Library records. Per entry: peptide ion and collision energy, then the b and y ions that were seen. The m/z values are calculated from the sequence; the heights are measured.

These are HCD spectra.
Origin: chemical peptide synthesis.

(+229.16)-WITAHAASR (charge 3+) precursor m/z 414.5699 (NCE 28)
175.119 (22) [y(1)]
262.151 (5) [y(2)]
271.146 (54) [y(5)++]
333.188 (39) [y(3)]
357.188 (2) [y(7)++]
404.225 (100) [y(4)]
413.730 (3) [y(8)++]
416.250 (16) [b(1)]
419.742 (19) [b(5)++]
455.261 (8) [b(6)++]
529.334 (19) [b(2)]
534.295 (3) [b(8)++]
541.284 (32) [y(5)]
630.381 (25) [b(3)]
701.418 (56) [b(4)]
713.369 (4) [y(7)]

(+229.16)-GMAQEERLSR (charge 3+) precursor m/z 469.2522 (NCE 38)
175.119 (33) [y(1)]
262.151 (20) [y(2)]
266.172 (28) [y(4)++]
287.192 (10) [b(1)]
330.693 (100) [y(5)++]
375.235 (31) [y(3)]
395.214 (2) [y(6)++]
418.232 (46) [b(2)]
459.244 (7) [y(7)++]
489.269 (59) [b(3)]
494.762 (9) [y(8)++]
516.261 (13) [b(7)++]
531.336 (4) [y(4)]
560.282 (8) [y(9)++]
572.803 (3) [b(8)++]
616.319 (22) [b(9)++]
617.328 (39) [b(4)]
660.379 (1) [y(5)]
746.370 (23) [b(5)]
875.413 (6) [b(6)]

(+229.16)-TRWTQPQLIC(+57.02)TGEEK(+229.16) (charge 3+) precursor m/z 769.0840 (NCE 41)
244.163 (6) [b(2)++]
331.218 (5) [b(1)]
376.276 (49) [y(1)]
387.727 (6) [b(4)++]
451.756 (24) [b(5)++]
487.319 (12) [b(2)]
500.282 (29) [b(6)++]
505.318 (28) [y(2)]
564.312 (100) [b(7)++]
620.854 (22) [b(8)++]
634.361 (10) [y(3)]
677.396 (4) [b(9)++]
691.382 (36) [y(4)]
757.411 (19) [b(10)++]
774.446 (12) [b(4)]
792.430 (26) [y(5)]
902.505 (18) [b(5)]
952.461 (29) [y(6)]
999.557 (4) [b(6)]
1065.545 (10) [y(7)]
1127.616 (16) [b(7)]
1178.629 (6) [y(8)]
1240.700 (5) [b(8)]

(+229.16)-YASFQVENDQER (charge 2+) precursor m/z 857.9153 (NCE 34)
175.119 (53) [y(1)]
304.162 (7) [y(2)]
393.234 (60) [b(1)]
432.220 (100) [y(3)]
464.271 (37) [b(2)]
547.247 (7) [y(4)]
551.303 (34) [b(3)]
661.290 (27) [y(5)]
698.371 (22) [b(4)]
790.333 (11) [y(6)]
826.430 (49) [b(5)]
889.401 (11) [y(7)]
925.498 (21) [b(6)]
1017.460 (8) [y(8)]
1054.541 (13) [b(7)]
1164.528 (9) [y(9)]
1168.584 (3) [b(8)]
1251.560 (14) [y(10)]
1283.611 (16) [b(9)]
1322.597 (18) [y(11)]

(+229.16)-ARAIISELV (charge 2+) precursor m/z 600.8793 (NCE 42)
118.086 (11) [y(1)]
231.170 (19) [y(2)]
301.207 (3) [b(1)]
321.218 (17) [b(4)++]
377.760 (14) [b(5)++]
421.276 (34) [b(6)++]
457.308 (8) [b(2)]
485.798 (100) [b(7)++]
528.346 (21) [b(3)]
542.340 (16) [b(8)++]
641.430 (13) [b(4)]
754.514 (8) [b(5)]
841.546 (12) [b(6)]
900.551 (2) [y(8)]
970.588 (40) [b(7)]
1083.672 (2) [b(8)]

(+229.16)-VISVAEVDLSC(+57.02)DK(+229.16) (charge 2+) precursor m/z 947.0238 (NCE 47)
329.239 (100) [b(1)]
376.276 (43) [y(1)]
442.323 (42) [b(2)]
491.303 (7) [y(2)]
529.355 (48) [b(3)]
628.423 (15) [b(4)]
651.333 (6) [y(3)]
699.460 (13) [b(5)]
738.365 (6) [y(4)]
828.503 (9) [b(6)]
851.449 (4) [y(5)]
927.571 (1) [b(7)]
966.476 (2) [y(6)]
1042.598 (3) [b(8)]